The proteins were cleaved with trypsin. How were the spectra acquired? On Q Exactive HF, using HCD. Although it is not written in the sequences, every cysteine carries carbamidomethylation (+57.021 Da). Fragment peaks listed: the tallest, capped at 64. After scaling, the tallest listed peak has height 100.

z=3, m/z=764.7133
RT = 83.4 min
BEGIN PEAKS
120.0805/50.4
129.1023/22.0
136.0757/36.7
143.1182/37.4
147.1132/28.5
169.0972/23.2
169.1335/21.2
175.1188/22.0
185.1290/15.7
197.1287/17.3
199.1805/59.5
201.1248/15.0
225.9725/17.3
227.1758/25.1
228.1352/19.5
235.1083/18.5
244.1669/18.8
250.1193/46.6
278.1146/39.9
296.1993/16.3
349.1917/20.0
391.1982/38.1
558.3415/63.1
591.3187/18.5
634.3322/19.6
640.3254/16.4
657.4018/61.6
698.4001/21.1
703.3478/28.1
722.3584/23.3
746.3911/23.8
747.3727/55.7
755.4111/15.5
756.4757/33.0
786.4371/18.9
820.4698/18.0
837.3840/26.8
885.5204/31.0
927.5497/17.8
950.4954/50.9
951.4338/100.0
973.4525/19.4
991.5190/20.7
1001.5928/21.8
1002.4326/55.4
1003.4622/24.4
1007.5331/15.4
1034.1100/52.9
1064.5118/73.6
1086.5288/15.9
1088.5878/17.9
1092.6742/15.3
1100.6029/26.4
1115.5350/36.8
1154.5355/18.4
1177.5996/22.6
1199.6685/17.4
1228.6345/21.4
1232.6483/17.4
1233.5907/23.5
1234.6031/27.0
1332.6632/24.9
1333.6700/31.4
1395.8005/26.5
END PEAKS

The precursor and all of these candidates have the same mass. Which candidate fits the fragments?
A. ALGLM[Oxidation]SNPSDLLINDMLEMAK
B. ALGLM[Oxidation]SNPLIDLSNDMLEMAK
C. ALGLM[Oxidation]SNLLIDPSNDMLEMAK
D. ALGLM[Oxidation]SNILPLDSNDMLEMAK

(A)
The counts of b and y ions that match are 12 for A, 8 for B, 8 for C and 8 for D.

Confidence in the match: 0.99
Peak assignments: 147.1132 [y(1)]; 349.1917 [y(3)]; 591.3187 [y(5)]; 722.3584 [y(6)]; 837.3840 [y(7)]; 951.4338 [y(8)]; 1064.5118 [y(9)]; 1177.5996 [y(10)]; 185.1290 [b(2)]; 703.3478 [b(7)]; 1115.5350 [b(11)]; 1228.6345 [b(12)]; 129.1023 [y(1)-H2O]; 201.1248 [y(2)-NH3]